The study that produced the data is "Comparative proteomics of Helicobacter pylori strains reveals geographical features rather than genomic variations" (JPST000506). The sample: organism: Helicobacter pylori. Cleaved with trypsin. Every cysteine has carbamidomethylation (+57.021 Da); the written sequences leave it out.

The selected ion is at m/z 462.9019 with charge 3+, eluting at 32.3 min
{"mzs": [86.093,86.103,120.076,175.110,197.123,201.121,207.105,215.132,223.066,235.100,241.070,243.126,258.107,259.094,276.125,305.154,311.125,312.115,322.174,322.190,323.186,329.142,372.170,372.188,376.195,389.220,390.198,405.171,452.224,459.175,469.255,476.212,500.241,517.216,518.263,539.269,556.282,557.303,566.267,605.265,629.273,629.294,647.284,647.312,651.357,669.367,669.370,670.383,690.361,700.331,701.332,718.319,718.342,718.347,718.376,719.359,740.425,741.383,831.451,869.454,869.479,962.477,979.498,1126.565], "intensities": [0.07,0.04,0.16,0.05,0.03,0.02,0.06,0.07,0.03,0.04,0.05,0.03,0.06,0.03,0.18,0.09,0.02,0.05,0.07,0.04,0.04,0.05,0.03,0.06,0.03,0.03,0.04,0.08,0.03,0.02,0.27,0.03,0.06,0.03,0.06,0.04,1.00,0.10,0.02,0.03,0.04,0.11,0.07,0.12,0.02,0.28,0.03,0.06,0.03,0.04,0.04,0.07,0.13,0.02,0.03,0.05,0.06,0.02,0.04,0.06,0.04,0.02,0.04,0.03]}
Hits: {"EIFQEALSFFR": "99%"}
Modified residues: none; Formula: C66H95N15O18; Monoisotopic mass: 1385.6980 Da; Explained intensity: 49%; Cleavages seen: 7 of 10; Precursor neutral mass: 1385.684 Da; Residues whose order the peaks leave open: E1-F3, F10-R11
Matched peaks: 556.282 -> y4; 469.255 -> y3; 718.342 -> b6; 647.312 -> b5; 629.294 -> b5-18; 500.241 -> b4-18; 869.454 -> y7; 372.188 -> b3-18; 518.263 -> b4; 258.107 -> int QE; 539.269 -> y4-17; 979.498 -> y8-18; 700.331 -> b6-18; 322.190 -> y2; 390.198 -> b3; 389.220 -> int IFQ; 1126.565 -> y9-18; 476.212 -> int FQEA; 452.224 -> y3-17; 669.370 -> y5; 651.357 -> y5-18